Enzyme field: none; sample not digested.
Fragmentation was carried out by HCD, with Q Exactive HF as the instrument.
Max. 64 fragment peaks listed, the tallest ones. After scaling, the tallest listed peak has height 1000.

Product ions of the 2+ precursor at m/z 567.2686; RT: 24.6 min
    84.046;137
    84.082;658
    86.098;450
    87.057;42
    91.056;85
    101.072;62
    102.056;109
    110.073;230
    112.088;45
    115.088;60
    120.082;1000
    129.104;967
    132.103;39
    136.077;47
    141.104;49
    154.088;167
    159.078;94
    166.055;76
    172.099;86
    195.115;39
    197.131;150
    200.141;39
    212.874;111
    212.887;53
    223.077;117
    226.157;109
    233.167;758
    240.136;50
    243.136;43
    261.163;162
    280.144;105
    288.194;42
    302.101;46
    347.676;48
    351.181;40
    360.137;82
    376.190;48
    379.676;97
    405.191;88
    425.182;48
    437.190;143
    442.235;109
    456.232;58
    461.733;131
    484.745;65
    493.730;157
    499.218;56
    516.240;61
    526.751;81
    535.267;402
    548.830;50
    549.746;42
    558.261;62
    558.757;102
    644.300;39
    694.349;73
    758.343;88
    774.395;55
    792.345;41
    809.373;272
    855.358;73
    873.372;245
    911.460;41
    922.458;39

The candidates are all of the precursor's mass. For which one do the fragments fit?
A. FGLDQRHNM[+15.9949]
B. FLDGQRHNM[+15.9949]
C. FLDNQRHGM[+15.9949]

C, which is FLDNQRHGM[+15.9949].

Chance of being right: 99%
Annotated peaks: Q-NH3 immonium = 84.046, L/I immonium = 86.098, N immonium = 87.057, Q immonium = 101.072, y1-CH4SO = 102.056, H immonium = 110.073, R-NH3 immonium = 112.088, F immonium = 120.082, y2-CH4SO = 159.078, y1 = 166.055, y2 = 223.077, a2 = 233.167, b2 = 261.163, y6-CH4SO 2+ = 347.676, y3 = 360.137, b3 = 376.190, y6 2+ = 379.676, y7-CH4SO 2+ = 405.191, y7 2+ = 437.190, b7 2+ = 456.232, y8-CH4SO 2+ = 461.733, b8 2+ = 484.745, y8 2+ = 493.730, y4-NH3 = 499.218, y4 = 516.240, precursor-CH4SO 2+ = 535.267, precursor-H2O 2+ = 558.261, precursor-NH3 2+ = 558.757, y5 = 644.300, y6-CH4SO = 694.349, y6 = 758.343, b6 = 774.395, y7-CH4SO = 809.373, y7-H2O = 855.358, y7 = 873.372, b7 = 911.460, y8-CH4SO = 922.458